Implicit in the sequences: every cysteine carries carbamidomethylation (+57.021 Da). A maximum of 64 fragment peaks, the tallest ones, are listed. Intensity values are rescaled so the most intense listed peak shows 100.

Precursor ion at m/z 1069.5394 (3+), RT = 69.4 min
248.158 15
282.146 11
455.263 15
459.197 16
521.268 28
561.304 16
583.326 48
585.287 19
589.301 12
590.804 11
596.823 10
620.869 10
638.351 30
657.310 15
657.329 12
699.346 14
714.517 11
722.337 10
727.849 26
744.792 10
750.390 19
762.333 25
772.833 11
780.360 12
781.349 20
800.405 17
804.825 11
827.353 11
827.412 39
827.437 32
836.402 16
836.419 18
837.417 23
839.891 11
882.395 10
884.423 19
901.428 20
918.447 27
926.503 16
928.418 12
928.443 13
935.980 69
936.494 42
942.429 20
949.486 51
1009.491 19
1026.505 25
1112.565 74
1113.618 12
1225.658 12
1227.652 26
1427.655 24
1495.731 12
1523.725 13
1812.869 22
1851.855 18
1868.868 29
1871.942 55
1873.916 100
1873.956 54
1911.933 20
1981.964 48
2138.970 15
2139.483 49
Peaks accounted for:
y2 248.158
y4 521.268
y7 836.419
y8 949.486
y9 1112.565
y10 1225.658
b7 780.360
b9 1026.505
b17 1868.868
b18 1981.964
b4-18 459.197
b9-17 1009.491
b17-17 1851.855
Ranked matches:
  NFTNFGVFVELEEGIDGLIYISDLSWTK: 90%
PTMs: none; Molecular formula: C150H220N32O46; Monoisotopic mass: 3205.5859 Da; Mass error: +3.2 ppm; Matched intensity: 24%; Bonds covered: 9 of 27; From protein: Small ribosomal subunit protein bS1 (D1631_12990, A0A3M7L991); Protein's organism: Chryseobacterium nematophagum; Observed mass: 3205.596 Da; Residues the ladder does not order: N1-V7, F8-V9, E10-G17, S22-L24, S25-W26, T27-K28

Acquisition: The biological source of the sample is Chryseobacterium nematophagum. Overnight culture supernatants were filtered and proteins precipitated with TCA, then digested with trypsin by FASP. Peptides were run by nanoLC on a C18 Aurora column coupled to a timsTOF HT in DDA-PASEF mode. Sample details: material: culture supernatant (secreted proteins); genotype: wild type; time: overnight culture; extract: TCA precipitation. Proteins were digested with trypsin. The instrument in this experiment was timsTOF HT.